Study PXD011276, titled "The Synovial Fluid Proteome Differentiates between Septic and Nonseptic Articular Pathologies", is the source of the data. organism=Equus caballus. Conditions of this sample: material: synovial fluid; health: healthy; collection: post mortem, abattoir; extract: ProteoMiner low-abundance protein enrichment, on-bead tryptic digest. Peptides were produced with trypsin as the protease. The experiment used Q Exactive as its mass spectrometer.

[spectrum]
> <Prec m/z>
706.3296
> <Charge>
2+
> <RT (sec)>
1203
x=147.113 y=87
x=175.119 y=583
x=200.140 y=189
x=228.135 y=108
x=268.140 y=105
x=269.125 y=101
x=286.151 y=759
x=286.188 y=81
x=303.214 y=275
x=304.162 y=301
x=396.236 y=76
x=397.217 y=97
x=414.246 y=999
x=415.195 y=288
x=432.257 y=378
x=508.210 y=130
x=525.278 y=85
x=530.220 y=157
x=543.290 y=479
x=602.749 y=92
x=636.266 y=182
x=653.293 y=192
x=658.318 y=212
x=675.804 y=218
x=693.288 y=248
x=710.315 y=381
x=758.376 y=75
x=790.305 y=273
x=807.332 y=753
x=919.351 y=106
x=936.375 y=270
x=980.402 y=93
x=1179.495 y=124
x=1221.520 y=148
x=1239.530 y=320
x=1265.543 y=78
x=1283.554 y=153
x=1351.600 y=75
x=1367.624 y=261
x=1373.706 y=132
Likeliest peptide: NLIEQTNEERK with a calcium ion in place of two protons (+37.947 Da); the site is not settled (0.90)
Species: Equus caballus
Fragment annotation: 147.113 y1; 200.140 a2; 228.135 b2; 286.188 y2-NH3; 303.214 y2; 414.246 y3-H2O; 415.195 int EER; 432.257 y3; 508.210 b4; 543.290 y4-H2O; 636.266 b5; 658.318 y5-NH3; 758.376 y6-H2O; 980.402 b8; 1265.543 b10